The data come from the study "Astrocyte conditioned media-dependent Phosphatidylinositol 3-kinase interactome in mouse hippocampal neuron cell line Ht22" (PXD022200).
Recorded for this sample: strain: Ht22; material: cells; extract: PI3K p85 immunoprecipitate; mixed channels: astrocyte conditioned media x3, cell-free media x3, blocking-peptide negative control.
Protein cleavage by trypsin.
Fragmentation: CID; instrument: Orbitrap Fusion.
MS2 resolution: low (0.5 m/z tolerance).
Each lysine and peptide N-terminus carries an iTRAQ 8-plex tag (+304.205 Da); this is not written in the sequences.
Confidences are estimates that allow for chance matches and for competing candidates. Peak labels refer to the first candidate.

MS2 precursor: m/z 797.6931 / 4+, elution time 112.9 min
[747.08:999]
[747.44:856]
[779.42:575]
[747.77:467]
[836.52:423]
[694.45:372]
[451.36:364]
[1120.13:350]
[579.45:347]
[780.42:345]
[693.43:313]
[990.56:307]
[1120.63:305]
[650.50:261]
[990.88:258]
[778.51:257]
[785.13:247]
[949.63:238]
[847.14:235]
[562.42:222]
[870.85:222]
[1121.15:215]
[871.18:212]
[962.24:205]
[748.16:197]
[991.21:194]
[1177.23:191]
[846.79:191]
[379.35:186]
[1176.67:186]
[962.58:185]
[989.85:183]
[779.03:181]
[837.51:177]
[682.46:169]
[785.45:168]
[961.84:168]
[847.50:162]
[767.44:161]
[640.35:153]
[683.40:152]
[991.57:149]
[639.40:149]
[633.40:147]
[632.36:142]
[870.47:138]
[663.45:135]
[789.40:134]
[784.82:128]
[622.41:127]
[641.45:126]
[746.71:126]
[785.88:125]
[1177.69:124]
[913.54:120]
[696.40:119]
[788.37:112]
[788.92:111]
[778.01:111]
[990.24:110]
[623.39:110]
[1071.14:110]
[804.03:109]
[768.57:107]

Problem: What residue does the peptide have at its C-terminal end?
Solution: K, lysine.

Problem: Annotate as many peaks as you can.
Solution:
451.36 → y1
562.42 → y2-NH3
579.45 → y2
633.40 → y3-NH3
650.50 → y3
663.45 → b6 2+
693.43 → b3
778.51 → b8 2+
779.42 → y4
836.52 → y5
837.51 → y5 iso1
870.47 → b10 2+
949.63 → y6
1120.13 → b15 2+
1176.67 → b16 2+

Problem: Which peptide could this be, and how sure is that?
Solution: {"FIQSLKDDPSQSANVLGEAQK": 0.99}

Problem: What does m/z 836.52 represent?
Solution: m/z 836.52 = y5; the last 5 residues (GEAQK), charge 1+.

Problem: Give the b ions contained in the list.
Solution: b3, b6, b8, b10, b15 and b16.

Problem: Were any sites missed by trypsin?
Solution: 1, located after K6.

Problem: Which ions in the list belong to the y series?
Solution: y1, y2, y3, y4, y5 and y6.